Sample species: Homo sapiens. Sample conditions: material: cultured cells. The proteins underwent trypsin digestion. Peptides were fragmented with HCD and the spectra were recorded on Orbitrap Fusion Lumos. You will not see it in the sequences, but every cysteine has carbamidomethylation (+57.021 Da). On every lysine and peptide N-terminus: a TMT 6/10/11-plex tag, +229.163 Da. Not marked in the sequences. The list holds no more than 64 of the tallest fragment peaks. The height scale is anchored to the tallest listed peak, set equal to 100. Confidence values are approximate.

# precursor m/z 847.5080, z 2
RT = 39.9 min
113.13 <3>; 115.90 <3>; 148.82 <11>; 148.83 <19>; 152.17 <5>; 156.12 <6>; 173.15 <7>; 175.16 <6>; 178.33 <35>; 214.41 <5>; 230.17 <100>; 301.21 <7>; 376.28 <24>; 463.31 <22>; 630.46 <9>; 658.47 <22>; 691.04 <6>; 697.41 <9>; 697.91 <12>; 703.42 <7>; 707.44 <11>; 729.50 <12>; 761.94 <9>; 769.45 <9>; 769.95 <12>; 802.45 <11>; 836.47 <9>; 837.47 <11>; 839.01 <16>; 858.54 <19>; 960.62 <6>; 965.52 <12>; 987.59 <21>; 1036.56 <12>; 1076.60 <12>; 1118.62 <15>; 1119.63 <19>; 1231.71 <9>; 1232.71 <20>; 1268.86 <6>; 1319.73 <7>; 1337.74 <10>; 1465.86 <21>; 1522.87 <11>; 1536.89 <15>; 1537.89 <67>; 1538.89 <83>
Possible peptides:
* AKAEEMLSK | very strong
Calculated monoisotopic mass: 1693.0053 Da | Mass error: -2.3 ppm | Explained intensity: 44% | Cleavages seen: 8 of 8 | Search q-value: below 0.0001 | Source protein: Growth factor receptor-bound protein 2 (GRB2, P62993) | Taxon: Homo sapiens | Neutral mass: 1693.001 Da
Peak labels:
mz,ion
230.17,intact tag
301.21,b1
376.28,y1
463.31,y2
630.46,a2
658.47,b2
697.41,y8^2+
697.91,y8^2+ iso1
707.44,y4
729.50,b3
836.47,y5
858.54,b4
965.52,y6
987.59,b5
1036.56,y7
1118.62,b6
1119.63,b6 iso1
1231.71,b7